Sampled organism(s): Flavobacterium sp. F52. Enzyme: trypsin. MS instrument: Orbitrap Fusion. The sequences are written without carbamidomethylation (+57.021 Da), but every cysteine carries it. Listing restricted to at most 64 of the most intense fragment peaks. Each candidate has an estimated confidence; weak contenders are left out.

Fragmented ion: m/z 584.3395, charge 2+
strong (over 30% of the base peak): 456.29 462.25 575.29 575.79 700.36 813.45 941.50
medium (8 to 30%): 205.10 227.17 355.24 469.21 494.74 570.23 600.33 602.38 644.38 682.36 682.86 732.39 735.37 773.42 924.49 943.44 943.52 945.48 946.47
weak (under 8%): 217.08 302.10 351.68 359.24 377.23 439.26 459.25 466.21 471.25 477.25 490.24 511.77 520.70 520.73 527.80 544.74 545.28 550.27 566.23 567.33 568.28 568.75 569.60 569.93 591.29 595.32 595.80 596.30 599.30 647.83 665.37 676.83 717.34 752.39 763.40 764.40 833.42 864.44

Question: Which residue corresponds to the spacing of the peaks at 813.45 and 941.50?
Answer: The interval measures 128.05 and matches glutamine (Q), residue mass 128.06.

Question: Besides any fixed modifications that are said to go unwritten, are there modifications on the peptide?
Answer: No modifications to list.

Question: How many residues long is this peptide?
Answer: Length: 10 residues.

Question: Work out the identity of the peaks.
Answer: 359.24 -> y3; 456.29 -> y4; 700.36 -> y6; 813.45 -> y7; 941.50 -> y8; 471.25 -> y8^2; 527.80 -> y9^2; 227.17 -> b2; 355.24 -> b3; 439.26 -> y4-NH3; 567.33 -> y5-H2O; 682.36 -> y6-H2O; 462.25 -> y8-H2O^2

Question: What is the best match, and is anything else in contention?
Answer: IIQIDEPAIR
Est. probability: 0.99

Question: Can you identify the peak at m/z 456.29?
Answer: m/z 456.29 is identified as y4, representing the last 4 residues (PAIR), charge 1+.

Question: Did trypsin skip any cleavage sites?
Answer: Zero.

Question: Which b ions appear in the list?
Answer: b2 and b3.